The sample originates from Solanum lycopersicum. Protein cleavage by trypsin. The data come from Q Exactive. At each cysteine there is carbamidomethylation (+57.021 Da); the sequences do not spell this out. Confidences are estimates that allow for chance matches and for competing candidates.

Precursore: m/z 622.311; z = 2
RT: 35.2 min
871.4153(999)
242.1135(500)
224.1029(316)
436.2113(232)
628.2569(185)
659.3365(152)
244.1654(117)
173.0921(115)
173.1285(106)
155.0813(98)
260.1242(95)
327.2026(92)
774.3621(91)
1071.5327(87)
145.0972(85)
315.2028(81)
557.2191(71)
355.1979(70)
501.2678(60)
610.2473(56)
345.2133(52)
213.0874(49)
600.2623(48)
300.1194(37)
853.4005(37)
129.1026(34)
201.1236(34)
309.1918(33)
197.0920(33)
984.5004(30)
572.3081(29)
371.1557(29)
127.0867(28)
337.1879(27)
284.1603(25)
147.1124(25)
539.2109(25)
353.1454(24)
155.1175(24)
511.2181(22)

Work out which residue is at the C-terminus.
Lysine, symbol K.

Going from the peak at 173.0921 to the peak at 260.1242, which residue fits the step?
For a gap of 87.0321, the match is serine (S), with residue mass 87.0320.

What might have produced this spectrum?
ATSLPDSAGEAPK (99%)

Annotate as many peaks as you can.
m/z 147.1124: y_1
m/z 244.1654: y_2
m/z 315.2028: y_3
m/z 501.2678: y_5
m/z 572.3081: y_6
m/z 659.3365: y_7
m/z 774.3621: y_8
m/z 871.4153: y_9
m/z 436.2113: y_9^2+
m/z 984.5004: y_10
m/z 1071.5327: y_11
m/z 173.0921: b_2
m/z 260.1242: b_3
m/z 129.1026: y_1-H2O
m/z 853.4005: y_9-H2O
m/z 155.0813: b_2-H2O
m/z 242.1135: b_3-H2O
m/z 355.1979: b_4-H2O
m/z 145.0972: a_2
m/z 173.1285: SL-CO internal
m/z 201.1236: SL internal
m/z 213.0874: PD internal
m/z 300.1194: PDS internal
m/z 371.1557: PDSA internal
m/z 557.2191: PDSAGE internal

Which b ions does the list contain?
b2 and b3.

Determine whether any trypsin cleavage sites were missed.
No.

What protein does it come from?
Sugar phosphate transporter domain-containing protein (LOC101252675, A0A3Q7FQF5), residues 88 to 100.